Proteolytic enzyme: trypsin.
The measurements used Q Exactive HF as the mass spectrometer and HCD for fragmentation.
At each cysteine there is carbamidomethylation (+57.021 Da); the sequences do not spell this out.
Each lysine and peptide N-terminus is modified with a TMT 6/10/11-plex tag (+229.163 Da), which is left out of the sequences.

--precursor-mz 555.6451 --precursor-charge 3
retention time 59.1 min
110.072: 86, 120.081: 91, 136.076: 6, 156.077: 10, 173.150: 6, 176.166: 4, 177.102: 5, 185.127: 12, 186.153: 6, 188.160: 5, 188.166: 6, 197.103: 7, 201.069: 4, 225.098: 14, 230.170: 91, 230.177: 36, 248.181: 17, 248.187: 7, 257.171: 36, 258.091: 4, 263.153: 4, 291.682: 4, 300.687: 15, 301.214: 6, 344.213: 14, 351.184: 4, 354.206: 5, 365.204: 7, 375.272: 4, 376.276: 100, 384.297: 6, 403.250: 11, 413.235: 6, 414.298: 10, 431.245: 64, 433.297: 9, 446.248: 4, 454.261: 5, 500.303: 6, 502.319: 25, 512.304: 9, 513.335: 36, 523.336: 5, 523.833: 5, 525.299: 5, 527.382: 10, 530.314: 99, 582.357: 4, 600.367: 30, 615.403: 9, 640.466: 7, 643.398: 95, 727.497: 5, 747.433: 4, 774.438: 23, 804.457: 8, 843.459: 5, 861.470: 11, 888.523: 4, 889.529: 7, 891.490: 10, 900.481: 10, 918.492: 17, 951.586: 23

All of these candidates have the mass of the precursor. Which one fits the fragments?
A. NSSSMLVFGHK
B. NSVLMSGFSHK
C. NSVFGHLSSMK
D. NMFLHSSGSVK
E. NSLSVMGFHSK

Pick B, NSVLMSGFSHK. Matched b and y ions per candidate: 5 for A, 16 for B, 4 for C, 2 for D and 9 for E.

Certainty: 0.99
Fragment matches: 376.276: y1; 513.335: y2; 257.171: y2++; 600.367: y3; 300.687: y3++; 747.433: y4; 804.457: y5; 891.490: y6; 446.248: y6++; 344.213: b1; 431.245: b2; 530.314: b3; 643.398: b4; 774.438: b5; 861.470: b6; 918.492: b7; 582.357: y3-H2O; 291.682: y3-H2O++; 413.235: b2-H2O; 512.304: b3-H2O; 843.459: b6-H2O; 900.481: b7-H2O; 403.250: a2; 502.319: a3; 615.403: a4; 197.103: int SH-CO; 225.098: int SH; 110.072: immonium H; 120.081: immonium F; 230.170: cleaved tag